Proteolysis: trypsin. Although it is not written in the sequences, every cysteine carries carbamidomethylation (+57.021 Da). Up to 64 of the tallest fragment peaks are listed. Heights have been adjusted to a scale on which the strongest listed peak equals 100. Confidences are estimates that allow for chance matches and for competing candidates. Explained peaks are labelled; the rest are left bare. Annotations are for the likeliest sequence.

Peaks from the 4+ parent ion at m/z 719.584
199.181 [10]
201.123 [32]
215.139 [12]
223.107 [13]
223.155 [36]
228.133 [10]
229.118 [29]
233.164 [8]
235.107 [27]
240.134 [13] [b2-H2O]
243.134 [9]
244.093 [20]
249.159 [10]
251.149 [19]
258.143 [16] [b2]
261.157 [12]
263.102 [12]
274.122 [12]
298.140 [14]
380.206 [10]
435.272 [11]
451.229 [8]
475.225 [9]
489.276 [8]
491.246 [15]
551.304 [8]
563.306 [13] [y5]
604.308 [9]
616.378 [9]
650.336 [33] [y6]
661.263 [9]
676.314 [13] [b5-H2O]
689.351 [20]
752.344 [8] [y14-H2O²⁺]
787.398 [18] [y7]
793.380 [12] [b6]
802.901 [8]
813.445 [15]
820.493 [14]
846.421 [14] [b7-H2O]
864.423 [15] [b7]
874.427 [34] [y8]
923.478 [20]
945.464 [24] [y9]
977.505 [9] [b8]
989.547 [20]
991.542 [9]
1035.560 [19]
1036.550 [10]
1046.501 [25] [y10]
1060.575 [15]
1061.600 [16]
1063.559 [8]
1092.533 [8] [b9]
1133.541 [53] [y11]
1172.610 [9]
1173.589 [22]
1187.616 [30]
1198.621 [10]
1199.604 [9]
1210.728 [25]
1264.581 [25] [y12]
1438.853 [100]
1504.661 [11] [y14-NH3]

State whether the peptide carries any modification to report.
No, there is none to report.

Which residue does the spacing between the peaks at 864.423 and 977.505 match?
Gap 113.082: leucine or isoleucine (L/I), residue mass 113.084.

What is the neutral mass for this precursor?
From (m/z − 1.00728) × 4 we get 2874.307 Da.

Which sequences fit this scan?
EKLCYVALDFDQEMSTASHSSSLEK [99%]